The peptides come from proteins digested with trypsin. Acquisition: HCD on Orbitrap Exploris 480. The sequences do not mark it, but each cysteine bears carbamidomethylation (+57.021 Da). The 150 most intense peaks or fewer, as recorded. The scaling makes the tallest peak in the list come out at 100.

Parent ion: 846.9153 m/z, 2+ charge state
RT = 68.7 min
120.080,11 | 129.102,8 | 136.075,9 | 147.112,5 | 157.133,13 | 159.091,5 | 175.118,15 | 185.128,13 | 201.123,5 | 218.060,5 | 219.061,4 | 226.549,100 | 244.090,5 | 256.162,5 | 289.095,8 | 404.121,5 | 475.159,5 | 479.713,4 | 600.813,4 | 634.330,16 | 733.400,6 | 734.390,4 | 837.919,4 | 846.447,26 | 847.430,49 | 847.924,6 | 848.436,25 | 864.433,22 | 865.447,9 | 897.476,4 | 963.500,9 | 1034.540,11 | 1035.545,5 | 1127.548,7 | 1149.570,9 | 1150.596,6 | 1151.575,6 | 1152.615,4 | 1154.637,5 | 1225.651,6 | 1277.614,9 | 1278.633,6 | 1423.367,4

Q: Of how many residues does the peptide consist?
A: Peptide length = 17 residues.

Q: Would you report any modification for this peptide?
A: Modifications to report: none.

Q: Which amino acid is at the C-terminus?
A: Arginine, R.

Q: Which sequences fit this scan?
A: AIACGADAVMVGSPFAR
Match probability: 99%

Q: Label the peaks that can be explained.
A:
| m/z | ion |
|---|---|
| 120.08 | Imm-F |
| 157.13 | a2 |
| 175.12 | y1 |
| 185.13 | b2 |
| 244.09 | internal GAD |
| 256.16 | b3 |
| 289.10 | internal ACG |
| 404.12 | internal CGAD |
| 634.33 | y6 |
| 733.40 | y7 |
| 837.92 | prec-H2O++ |
| 864.43 | y8 |
| 963.50 | y9 |
| 1034.54 | y10 |
| 1035.55 | y10 isotope |
| 1149.57 | y11 |
| 1277.61 | y13 |

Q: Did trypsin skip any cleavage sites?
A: No, none.

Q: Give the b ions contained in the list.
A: b2 and b3.

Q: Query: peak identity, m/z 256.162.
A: Ion: b3. m/z: 256.162. Corresponds to the first 3 residues (AIA), charge 1+.